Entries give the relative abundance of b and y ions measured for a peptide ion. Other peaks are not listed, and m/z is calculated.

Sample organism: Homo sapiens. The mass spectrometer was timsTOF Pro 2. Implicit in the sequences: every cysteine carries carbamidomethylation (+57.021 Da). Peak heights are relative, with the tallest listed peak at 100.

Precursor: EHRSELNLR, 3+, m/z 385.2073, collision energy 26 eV
255.6246, int 72 = b4^2+
288.2030, int 58 = y2
320.1459, int 100 = b5^2+
402.2459, int 51 = y3
444.2565, int 26 = y7^2+
510.2419, int 41 = b4
512.7859, int 65 = y8^2+
515.3300, int 75 = y4
639.2845, int 35 = b5
644.3726, int 26 = y5
731.4046, int 32 = y6

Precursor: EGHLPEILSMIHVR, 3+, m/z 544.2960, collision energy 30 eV
274.1874, int 8 = y2
324.1302, int 62 = b3
332.1585, int 19 = b6^2+
371.7051, int 9 = y6^2+
388.7005, int 34 = b7^2+
411.2463, int 42 = y3
437.2143, int 55 = b4
524.3303, int 100 = y4
554.2788, int 39 = b10^2+
597.8368, int 38 = y10^2+
655.3708, int 9 = y5
663.3097, int 39 = b6
742.4028, int 62 = y6
776.3937, int 28 = b7
855.4869, int 24 = y7
968.5710, int 24 = y8
976.5098, int 43 = b9

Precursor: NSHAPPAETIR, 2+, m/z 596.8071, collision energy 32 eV
339.1411, int 18 = b3
389.2507, int 41 = y3
410.1783, int 24 = b4
686.3832, int 6 = y6
783.4359, int 100 = y7
854.4730, int 28 = y8
991.5320, int 29 = y9

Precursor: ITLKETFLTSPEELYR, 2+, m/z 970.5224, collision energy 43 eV
456.3181, int 100 = b4
580.3090, int 58 = y4
585.3607, int 38 = b5
686.4083, int 59 = b6
709.3515, int 44 = y5
806.4043, int 47 = y6
833.4767, int 77 = b7
893.4363, int 69 = y7
946.5608, int 41 = b8
994.4840, int 34 = y8
1047.6085, int 55 = b9
1107.5681, int 100 = y9
1134.6405, int 77 = b10
1254.6365, int 84 = y10
1355.6842, int 53 = y11
1484.7268, int 69 = y12
1612.8217, int 22 = y13

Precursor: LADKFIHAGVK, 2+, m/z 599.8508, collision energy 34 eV
300.1554, int 4 = b3
303.2027, int 17 = y3
374.2398, int 52 = y4
428.2504, int 19 = b4
511.2987, int 100 = y5
575.3188, int 11 = b5
624.3828, int 13 = y6
771.4512, int 21 = y7
825.4617, int 9 = b7
896.4988, int 11 = b8
899.5461, int 28 = y8
1014.5731, int 17 = y9
1052.5887, int 10 = b10
1085.6102, int 36 = y10

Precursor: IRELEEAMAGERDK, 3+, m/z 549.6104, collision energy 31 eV
338.1747, int 23 = y6^2+
385.7058, int 25 = b6^2+
399.2350, int 9 = b3
403.6949, int 62 = y7^2+
418.2408, int 18 = y3
421.2243, int 30 = b7^2+
512.3191, int 35 = b4
547.2834, int 56 = y4
604.3049, int 100 = y5
641.3617, int 64 = b5
675.3420, int 40 = y6
770.4043, int 57 = b6
806.3825, int 45 = y7
841.4414, int 55 = b7
877.4196, int 8 = y8
972.4819, int 9 = b8

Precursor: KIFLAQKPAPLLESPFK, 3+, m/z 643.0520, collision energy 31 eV
287.1916, int 53 = b5^2+
389.2547, int 24 = b3
391.2340, int 9 = y3
463.7947, int 31 = b8^2+
465.7684, int 54 = y8^2+
478.2660, int 79 = y4
499.3133, int 35 = b9^2+
502.3388, int 49 = b4
549.8134, int 24 = y10^2+
573.3759, int 46 = b5
607.3086, int 35 = y5
613.8608, int 19 = y11^2+
677.8901, int 43 = y12^2+
701.4344, int 43 = b6
713.4086, int 19 = y13^2+
720.3926, int 35 = y6
829.5294, int 38 = b7
833.4767, int 24 = y7
843.4849, int 9 = y15^2+
900.0269, int 24 = y16^2+
930.5295, int 37 = y8
997.6193, int 54 = b9
1001.5666, int 9 = y9
1098.6194, int 100 = y10
1226.7144, int 10 = y11
1425.8101, int 29 = y13
1536.9148, int 11 = b14

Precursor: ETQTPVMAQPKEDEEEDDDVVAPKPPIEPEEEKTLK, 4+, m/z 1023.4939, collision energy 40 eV
359.1561, int 11 = b3
460.2038, int 100 = b4
618.3821, int 32 = y5
705.3798, int 51 = y12^2+
817.9536, int 12 = y14^2+
853.4722, int 54 = y15^2+
903.0064, int 33 = y16^2+
952.5406, int 25 = y17^2+
973.5201, int 31 = y8
1094.4471, int 57 = b19^2+
1193.5156, int 13 = b21^2+
1211.6089, int 70 = b11
1318.6449, int 47 = y23^2+
1634.9000, int 12 = y14